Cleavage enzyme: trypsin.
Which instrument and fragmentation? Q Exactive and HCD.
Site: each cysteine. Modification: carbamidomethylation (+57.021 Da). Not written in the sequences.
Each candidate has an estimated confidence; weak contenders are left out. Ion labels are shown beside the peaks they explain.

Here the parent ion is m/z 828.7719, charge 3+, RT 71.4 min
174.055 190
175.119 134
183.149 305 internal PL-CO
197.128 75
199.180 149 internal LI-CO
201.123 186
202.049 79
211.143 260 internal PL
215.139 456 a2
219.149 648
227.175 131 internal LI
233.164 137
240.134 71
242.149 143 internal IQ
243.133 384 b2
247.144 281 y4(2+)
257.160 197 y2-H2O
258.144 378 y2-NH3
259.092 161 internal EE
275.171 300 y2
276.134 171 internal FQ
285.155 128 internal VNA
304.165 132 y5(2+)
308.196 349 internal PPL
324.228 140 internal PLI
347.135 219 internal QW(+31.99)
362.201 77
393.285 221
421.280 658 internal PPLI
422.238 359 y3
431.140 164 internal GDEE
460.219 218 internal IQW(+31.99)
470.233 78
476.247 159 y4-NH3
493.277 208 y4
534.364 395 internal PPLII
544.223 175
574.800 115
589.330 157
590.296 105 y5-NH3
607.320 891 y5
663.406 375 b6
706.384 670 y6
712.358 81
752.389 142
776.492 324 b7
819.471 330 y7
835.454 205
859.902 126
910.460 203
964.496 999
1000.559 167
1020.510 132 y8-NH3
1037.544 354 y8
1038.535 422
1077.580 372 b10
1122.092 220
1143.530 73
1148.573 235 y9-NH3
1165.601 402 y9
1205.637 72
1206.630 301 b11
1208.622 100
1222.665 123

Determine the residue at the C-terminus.
K = lysine.

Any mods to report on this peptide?
Yes, the peptide is modified: dioxidation on W14.

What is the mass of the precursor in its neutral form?
Multiplying (m/z − 1.00728) by 3 gives a neutral mass of 2483.294 Da.

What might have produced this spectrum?
IEPPLIIGDEEIQW(+31.99)LVNAFQK, 90%

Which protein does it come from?
Putrescine aminotransferase (Putrescine--2-oxoglutaricacid transaminase) (PATase) (PAT) (COPRO5265_0652, B5Y8A4, Coprothermobacter proteolyticus), residues 379 to 399.

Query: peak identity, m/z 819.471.
The ion observed at m/z 819.471 is y7. It represents the last 7 residues (LVNAFQK), charge 1+.

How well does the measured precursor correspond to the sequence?
The error is -0.4 ppm, given a calculated m/z of 828.7722.